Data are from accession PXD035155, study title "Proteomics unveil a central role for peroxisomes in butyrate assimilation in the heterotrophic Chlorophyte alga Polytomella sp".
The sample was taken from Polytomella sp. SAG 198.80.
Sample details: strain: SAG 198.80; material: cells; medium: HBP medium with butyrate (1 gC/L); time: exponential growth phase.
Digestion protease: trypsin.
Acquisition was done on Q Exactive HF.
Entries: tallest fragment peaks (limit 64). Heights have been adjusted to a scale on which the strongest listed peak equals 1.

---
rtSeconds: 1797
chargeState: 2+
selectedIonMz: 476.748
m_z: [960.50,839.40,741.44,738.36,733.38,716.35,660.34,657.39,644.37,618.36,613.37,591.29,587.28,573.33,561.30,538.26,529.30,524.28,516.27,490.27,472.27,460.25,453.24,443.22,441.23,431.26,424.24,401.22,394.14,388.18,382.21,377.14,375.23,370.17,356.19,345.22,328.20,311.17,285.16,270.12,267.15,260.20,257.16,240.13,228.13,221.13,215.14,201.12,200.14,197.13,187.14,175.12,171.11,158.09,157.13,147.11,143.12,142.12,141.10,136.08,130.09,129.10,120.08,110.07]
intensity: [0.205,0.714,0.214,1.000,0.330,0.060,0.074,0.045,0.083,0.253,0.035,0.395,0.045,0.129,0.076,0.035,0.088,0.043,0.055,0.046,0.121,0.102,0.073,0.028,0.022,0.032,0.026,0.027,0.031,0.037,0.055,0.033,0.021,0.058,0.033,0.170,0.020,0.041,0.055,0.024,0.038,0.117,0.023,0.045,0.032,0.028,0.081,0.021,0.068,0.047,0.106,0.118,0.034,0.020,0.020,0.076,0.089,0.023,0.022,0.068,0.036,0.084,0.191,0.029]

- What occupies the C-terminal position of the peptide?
  Residue: arginine (R).

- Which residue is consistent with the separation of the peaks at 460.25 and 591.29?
  The spacing comes out at 131.04. That corresponds to methionine (M), residue mass 131.04.

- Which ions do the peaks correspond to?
  738.36	y6+
839.40	y7+
591.29	y5+
120.08	imm. F
345.22	y3+
175.12	y1+
187.14	a2+
460.25	y4+
143.12	int AV-CO
215.14	b2+
197.13	b2-H2O+
171.11	int AV
394.14	int FMD
443.22	y4-NH3+
257.16	y2-NH3+
158.09	y1-NH3+
328.20	y3-NH3+

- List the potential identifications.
  ITFMDAVR (very strong, 99%)
Probable second peptide in the scan: SAASAILAPAAAAAAAK (3+, m/z 475.94): y1+ 147.11, b5+ 388.18, y5+ 431.26, y7+ 573.33, y8+ 644.37